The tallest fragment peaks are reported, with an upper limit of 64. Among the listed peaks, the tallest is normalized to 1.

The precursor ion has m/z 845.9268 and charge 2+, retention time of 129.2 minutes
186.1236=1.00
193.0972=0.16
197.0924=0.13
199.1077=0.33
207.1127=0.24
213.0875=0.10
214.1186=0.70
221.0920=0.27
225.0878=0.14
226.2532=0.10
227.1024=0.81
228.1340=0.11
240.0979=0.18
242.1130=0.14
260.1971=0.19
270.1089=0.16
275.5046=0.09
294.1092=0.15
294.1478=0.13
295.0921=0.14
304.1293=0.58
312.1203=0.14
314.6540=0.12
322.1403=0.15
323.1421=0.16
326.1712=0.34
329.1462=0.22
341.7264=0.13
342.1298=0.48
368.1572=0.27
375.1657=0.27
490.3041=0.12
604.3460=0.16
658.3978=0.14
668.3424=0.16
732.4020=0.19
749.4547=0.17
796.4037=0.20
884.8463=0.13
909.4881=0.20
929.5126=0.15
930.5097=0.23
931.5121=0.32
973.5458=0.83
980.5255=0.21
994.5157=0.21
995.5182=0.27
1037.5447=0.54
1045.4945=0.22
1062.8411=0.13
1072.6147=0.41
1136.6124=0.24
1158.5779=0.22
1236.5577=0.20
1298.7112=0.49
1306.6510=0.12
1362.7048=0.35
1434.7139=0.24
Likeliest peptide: NVDPEVGALQNM[Oxidation]FLK (0.99)
PTMs: oxidation on M12
Calculated monoisotopic mass: 1689.8396 Da
Precursor mass error: -0.3 ppm
Intensity explained: 50%
Bond coverage: 9 of 14
Protein match: Glutamyl-tRNA reductase (hemA, Q93ST4)
Protein positions: 285-299
Measured neutral mass: 1689.839 Da
Peak annotations: 186.1236 = a2+; 197.0924 = b2-NH3+; 214.1186 = b2+; 228.1340 = int. VGA; 260.1971 = y2+; 312.1203 = b3-NH3+; 326.1712 = int. PEV; 329.1462 = b3+; 342.1298 = int. DPE; 490.3041 = y4-CH4SO+; 604.3460 = y5-CH4SO+; 668.3424 = y5+; 732.4020 = y6-CH4SO+; 796.4037 = y6+; 909.4881 = y7+; 973.5458 = y9-CH4SO+; 980.5255 = y8+; 1037.5447 = y9+; 1072.6147 = y10-CH4SO+; 1136.6124 = y10+; 1298.7112 = y12-CH4SO+; 1362.7048 = y12+

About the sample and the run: The sample originates from Chlorobaculum tepidum TLS. Conditions of this sample: material: whole cell lysate; time: 40 hours post incubation. Digestion protease: trypsin. Fragmentation type: HCD.